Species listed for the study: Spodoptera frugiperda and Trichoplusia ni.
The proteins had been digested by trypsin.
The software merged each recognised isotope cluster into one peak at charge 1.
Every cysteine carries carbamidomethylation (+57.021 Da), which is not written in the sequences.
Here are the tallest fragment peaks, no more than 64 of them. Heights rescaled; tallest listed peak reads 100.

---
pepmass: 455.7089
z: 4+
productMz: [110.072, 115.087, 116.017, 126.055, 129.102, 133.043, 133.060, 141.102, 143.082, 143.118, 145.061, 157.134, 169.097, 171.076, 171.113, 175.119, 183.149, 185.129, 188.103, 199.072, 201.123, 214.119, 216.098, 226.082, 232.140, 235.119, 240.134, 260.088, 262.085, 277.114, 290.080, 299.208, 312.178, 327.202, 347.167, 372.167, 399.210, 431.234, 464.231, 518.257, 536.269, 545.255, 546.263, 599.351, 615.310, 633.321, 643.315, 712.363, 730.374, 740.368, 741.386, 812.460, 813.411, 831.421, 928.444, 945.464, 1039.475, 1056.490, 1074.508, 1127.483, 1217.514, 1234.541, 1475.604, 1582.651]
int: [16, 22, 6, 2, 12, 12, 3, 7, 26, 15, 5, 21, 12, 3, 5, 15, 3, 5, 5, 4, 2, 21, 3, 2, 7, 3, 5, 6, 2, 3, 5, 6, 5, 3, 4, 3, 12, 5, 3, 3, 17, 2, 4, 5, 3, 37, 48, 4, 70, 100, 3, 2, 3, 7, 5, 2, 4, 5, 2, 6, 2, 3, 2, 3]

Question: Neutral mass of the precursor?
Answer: 1818.806 Da, calculated as (m/z − 1.00728) × 4.

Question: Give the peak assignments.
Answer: 110.072 imm. H, 115.087 a2, 133.043 imm. C(cam), 143.082 b2, 145.061 internal-SG, 157.134 internal-AI-CO, 175.119 y1, 185.129 internal-AI, 188.103 internal-NT-CO, 201.123 internal-IS, 214.119 b3, 216.098 internal-NT, 235.119 internal-PH, 260.088 internal-SGD, 262.085 internal-CE-CO, 290.080 internal-CE, 299.208 a4, 312.178 y2, 327.202 b4, 399.210 y3, 464.231 y8-H2O^2, 518.257 y4-H2O, 536.269 y4, 615.310 y5-H2O, 633.321 y5, 712.363 y6-H2O, 730.374 y6, 813.411 y7-H2O, 831.421 y7, 928.444 y8-NH3, 945.464 y8, 1056.490 y9-H2O, 1074.508 y9, 1217.514 y10-NH3, 1234.541 y10, 1475.604 y13-H2O

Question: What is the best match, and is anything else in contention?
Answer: AAAISGDCENTPPHSHR
Assignment confidence: 0.99